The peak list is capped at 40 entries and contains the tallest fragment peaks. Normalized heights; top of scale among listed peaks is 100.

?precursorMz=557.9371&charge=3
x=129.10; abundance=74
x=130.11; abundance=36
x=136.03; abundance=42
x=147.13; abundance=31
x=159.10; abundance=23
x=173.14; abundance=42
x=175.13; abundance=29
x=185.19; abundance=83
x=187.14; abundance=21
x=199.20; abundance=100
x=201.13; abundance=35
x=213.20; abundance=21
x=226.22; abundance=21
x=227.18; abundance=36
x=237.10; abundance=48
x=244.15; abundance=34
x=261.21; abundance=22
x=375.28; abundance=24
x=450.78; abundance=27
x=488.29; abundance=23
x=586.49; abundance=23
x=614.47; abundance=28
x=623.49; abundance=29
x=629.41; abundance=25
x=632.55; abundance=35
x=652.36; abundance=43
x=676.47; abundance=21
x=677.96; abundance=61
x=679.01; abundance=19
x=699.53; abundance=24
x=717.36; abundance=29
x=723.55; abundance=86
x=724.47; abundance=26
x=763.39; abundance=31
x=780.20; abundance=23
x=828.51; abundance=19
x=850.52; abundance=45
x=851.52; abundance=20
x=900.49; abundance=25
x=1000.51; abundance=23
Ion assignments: 129.10 is y1-H2O; 147.13 is y1; 159.10 is immonium W; 199.20 is a2; 227.18 is b2; 261.21 is y2; 450.78 is y7 2+; 614.47 is y10-H2O 2+; 623.49 is y10 2+; 676.47 is y5; 723.55 is y12 2+; 763.39 is y6; 780.20 is y13 2+; 900.49 is y7
Likeliest peptide: LLSLESEHSDNWNK (99%)
Mods: none; Monoisotopic mass: 1670.7900 Da; Error: -0.3 ppm; Intensity explained: 40%; Cleavages seen: 8 of 13; Precursor neutral mass: 1670.789 Da; Order not fixed by the main ion series: S3-L4, E5-E7, D10-W12

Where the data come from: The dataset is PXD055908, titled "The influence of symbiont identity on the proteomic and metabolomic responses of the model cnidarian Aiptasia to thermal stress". This sample is of Exaiptasia diaphana origin. Sample conditions: material: host tissue fraction (symbionts removed). Enzymatic digestion was performed using trypsin. Instrument: Orbitrap Fusion Lumos, HCD. Fragment tolerance: 0.5 m/z.